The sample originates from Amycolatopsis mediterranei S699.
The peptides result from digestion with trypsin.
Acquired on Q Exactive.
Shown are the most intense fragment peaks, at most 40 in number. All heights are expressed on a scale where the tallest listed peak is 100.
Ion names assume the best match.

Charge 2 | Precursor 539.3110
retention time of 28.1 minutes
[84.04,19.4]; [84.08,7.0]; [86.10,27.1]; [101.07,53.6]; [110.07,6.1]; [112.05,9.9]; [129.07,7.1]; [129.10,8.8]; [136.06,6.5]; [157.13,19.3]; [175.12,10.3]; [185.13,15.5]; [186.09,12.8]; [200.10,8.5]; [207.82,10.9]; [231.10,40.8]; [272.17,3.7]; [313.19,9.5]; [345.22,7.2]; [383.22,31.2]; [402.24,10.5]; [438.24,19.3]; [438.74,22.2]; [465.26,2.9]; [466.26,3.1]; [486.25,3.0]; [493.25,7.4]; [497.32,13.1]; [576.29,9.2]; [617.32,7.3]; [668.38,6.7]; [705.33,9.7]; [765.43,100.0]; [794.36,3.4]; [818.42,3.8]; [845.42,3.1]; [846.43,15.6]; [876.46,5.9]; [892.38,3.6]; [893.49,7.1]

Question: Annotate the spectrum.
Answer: 84.04 immonium Q-NH3 | 84.08 immonium K-NH3 | 86.10 immonium L/I | 101.07 immonium Q | 157.13 a2 | 175.12 y1 | 185.13 b2 | 200.10 internal AQ | 272.17 y2 | 313.19 b3 | 383.22 y7++ | 438.74 y8-NH3++ | 497.32 y4 | 668.38 y6 | 765.43 y7 | 876.46 y8-NH3 | 893.49 y8

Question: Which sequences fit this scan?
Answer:
1. LAQPGNPKPR (prob. 99%)

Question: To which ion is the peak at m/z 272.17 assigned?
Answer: The peak at m/z 272.17 comes from y2, that is, the last 2 residues (PR), charge 1+.

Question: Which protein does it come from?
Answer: Dihydroorotate dehydrogenase (quinone) (pyrD, A0A9R0P247), residues 93 to 102.

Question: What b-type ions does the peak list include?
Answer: b2 and b3.

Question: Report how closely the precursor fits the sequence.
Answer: Against the calculated m/z of 539.3118, the error is -1.5 ppm.